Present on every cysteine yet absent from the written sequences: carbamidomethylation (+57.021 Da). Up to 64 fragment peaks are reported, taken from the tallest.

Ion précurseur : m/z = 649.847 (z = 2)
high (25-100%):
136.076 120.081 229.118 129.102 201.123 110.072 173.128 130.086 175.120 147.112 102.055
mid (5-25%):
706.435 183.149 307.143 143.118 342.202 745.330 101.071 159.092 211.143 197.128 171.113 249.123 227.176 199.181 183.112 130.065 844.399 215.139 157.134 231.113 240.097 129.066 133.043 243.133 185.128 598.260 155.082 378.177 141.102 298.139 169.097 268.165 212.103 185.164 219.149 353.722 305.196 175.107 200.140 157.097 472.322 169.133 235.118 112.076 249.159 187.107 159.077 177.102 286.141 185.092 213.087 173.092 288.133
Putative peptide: VELLVFGYACK (very strong, 99%)
Modifications: only the fixed ones
Molecular formula: C61H95N13O16S
Theoretical neutral mass: 1297.6740 Da
Bond coverage: 8 of 10
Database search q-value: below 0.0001
Source protein: Splicing factor, suppressor of white-apricot homolog (SFSWAP, Q12872)
Organism: Homo sapiens
Neutral mass: 1297.679 Da
Peaks accounted for: 102.055: imm(E); 120.081: imm(F); 129.102: y1-H2O; 130.086: y1-NH3; 133.043: imm(C(cam)); 136.076: imm(Y); 147.112: y1; 201.123: a2; 229.118: b2; 307.143: y2; 342.202: b3; 378.177: y3; 598.260: y5; 745.330: y6; 844.399: y7

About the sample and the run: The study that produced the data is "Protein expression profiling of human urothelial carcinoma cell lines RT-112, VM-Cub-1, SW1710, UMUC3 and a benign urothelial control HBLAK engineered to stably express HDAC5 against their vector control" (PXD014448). Sample from Homo sapiens. Recorded for this sample: strain: UM-UC-3; material: cultured cells; genotype: HDAC5 overexpression (lentiviral); health: urothelial carcinoma; medium: DMEM GlutaMAX with 10% fetal calf serum. The protease used was trypsin. Acquisition details: instrument Q Exactive, fragmentation HCD.